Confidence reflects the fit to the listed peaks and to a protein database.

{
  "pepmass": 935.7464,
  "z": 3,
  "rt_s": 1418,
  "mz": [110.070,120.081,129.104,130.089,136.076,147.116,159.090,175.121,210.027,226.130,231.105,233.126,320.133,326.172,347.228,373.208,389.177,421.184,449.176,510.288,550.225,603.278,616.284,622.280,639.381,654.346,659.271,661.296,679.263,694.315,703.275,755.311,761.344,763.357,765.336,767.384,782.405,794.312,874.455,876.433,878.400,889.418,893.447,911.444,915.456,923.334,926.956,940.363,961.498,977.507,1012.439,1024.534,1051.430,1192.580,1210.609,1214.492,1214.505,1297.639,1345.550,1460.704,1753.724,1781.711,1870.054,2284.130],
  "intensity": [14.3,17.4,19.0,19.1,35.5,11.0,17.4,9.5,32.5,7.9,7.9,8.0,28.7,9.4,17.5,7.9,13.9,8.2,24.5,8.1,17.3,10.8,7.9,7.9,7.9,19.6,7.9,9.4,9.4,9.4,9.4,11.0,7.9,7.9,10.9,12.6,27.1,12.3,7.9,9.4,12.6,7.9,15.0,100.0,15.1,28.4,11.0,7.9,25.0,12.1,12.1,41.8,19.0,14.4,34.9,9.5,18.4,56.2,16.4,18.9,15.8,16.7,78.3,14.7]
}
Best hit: (-17.03)-QAHETEDEKYMYSWIEQGSYTVK (99%)
Formula: C125H177N29O43S
Intensity explained: 56%
Bonds covered: 17 of 22
Residues the ladder does not order: Q1-H3, D7-E8, G18-S19, T21-V22
Assigned peaks:
ion	m/z
y1 +K	147.116
y3 +TV	347.228
y4 +Y	510.288
y6 +GS	654.346
y7 +Q	782.405
y8 +E	911.444
y9 +I	1024.534
y10 +W	1210.609
y11 +S	1297.639
y12 +Y	1460.704
b3 +(-17.03)-QAH	320.133
b4 +E	449.176
b5 +T	550.225
b6 +E	679.263
b8 +DE	923.334
b9 +K	1051.430
b10 +Y	1214.492
b11 +M	1345.550
b14 +YSW	1781.711
y1-H2O	129.104
y8-H2O	893.447
y10-H2O	1192.580
a4	421.184
a14	1753.724
immonium H	110.070
immonium Y	136.076
immonium W	159.090

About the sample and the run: Organism of origin: Bacillus thuringiensis. The protease here was trypsin. Data were collected on TripleTOF 6600.